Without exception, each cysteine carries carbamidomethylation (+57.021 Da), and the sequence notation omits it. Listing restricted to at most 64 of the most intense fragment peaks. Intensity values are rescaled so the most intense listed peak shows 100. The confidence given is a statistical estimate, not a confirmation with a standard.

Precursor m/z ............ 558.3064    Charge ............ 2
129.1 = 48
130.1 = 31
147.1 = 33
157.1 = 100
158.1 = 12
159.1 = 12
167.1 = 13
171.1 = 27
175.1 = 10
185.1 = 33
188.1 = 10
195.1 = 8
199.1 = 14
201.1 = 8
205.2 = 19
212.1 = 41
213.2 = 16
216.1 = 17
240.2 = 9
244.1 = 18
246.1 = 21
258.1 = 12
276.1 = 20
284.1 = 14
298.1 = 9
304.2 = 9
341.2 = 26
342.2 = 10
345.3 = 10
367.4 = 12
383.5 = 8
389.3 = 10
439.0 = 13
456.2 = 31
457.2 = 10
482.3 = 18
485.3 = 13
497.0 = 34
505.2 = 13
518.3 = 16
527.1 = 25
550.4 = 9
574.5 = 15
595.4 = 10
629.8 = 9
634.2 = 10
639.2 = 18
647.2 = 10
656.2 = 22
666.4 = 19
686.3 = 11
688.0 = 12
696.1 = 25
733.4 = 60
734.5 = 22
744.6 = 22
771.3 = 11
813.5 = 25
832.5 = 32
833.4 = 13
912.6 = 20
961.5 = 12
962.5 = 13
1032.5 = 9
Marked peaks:
ion	m/z
y1 +R	175.1
y2 +A	246.1
y5 +SGD	505.2
y6 +E	634.2
y7 +V	733.4
y7^2	367.4
y8 +V	832.5
b2 +VA	171.1
b3 +L	284.1
b5 +VV	482.3
y1-H2O	157.1
y7 iso1	734.5
y8 iso1	833.4
Interpretation: VALVVESGDAR
Certainty: almost certain
PTMs: none
Theoretical neutral mass: 1114.5982 Da
Backbone bonds with an ion: 7 of 10
Source protein: Ferredoxin-dependent glutamate synthase 1 (MSMEG_3225, A0QXA1)
Protein positions: 664-674
Observed mass: 1114.598 Da
Order taken from the database: V1-A2, S7-D9

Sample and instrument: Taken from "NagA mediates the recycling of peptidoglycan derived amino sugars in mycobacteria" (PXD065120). The sample analysed here came from Mycolicibacterium smegmatis. Recorded for this sample: material: whole cells; medium: Middlebrook 7H9; time: mid-exponential phase (OD600 0.8); genotype: nagA deletion mutant. Proteins were digested with trypsin. The data come from Orbitrap Fusion. Fragment tolerance: 0.5 m/z.